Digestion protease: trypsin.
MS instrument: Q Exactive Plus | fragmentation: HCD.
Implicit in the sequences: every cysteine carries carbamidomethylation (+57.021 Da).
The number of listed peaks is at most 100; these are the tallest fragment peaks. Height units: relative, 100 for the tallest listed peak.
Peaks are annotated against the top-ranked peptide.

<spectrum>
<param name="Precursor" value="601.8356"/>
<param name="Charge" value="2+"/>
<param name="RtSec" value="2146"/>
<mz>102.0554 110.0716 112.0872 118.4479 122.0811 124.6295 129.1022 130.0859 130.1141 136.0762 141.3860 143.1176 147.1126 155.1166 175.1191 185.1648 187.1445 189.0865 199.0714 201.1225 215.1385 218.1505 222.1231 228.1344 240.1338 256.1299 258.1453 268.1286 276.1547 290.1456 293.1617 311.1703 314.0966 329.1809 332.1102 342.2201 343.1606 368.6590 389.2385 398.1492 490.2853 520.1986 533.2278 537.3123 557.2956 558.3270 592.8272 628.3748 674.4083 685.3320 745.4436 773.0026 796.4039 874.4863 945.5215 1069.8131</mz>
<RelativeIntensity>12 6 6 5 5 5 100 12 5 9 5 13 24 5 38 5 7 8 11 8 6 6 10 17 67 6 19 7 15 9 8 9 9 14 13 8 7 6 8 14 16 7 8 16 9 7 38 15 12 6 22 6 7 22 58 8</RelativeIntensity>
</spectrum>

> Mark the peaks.
102.0554 [a1], 129.1022 [y1-H2O], 130.0859 [y1-NH3], 147.1126 [y1], 187.1445 [internal LT-CO], 215.1385 [internal LT], 240.1338 [b2-H2O], 256.1299 [b5-H2O^2], 258.1453 [b2], 276.1547 [y2], 311.1703 [b3-H2O], 329.1809 [b3], 343.1606 [internal AEAA], 389.2385 [y3], 490.2853 [y4], 537.3123 [y10^2], 592.8272 [prec-H2O^2], 674.4083 [y6], 745.4436 [y7], 874.4863 [y8], 945.5215 [y9]

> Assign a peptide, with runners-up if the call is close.
EKAEAALTLEK
Conf.: 99%

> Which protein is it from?
Uncharacterized protein (AXG93_903s1120, A0A176W0U5), residues 156 to 166.